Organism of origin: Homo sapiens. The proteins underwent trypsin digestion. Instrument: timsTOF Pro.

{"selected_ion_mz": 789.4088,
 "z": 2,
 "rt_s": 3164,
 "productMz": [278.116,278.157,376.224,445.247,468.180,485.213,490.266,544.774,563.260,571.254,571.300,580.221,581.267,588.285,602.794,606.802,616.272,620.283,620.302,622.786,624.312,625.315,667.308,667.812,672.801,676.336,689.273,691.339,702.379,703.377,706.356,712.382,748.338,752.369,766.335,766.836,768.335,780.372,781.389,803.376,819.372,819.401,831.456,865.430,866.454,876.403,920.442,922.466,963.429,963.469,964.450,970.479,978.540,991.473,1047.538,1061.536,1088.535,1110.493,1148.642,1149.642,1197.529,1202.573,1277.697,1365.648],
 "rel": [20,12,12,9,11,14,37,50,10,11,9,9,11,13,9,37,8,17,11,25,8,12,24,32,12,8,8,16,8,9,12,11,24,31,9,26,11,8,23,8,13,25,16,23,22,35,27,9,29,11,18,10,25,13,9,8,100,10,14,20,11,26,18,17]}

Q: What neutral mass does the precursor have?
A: 1576.803 Da, i.e. (m/z − 1.00728) × 2.

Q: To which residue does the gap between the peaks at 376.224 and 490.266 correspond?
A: The gap comes to 114.042. The residue that fits is asparagine (N), residue mass 114.043.

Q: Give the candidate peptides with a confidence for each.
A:
1. VIYNPATQADWTAK (prob. 0.99)

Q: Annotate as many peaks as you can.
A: 376.224 is b_3 | 490.266 is b_4 | 544.774 is y_10²⁺ | 620.302 is y_5 | 691.339 is y_6 | 819.401 is y_7 | 920.442 is y_8 | 991.473 is y_9 | 1088.535 is y_10 | 1202.573 is y_11 | 1365.648 is y_12

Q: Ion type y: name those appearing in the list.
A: y5, y6, y7, y8, y9, y10, y11 and y12.

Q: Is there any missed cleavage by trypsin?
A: The peptide contains none.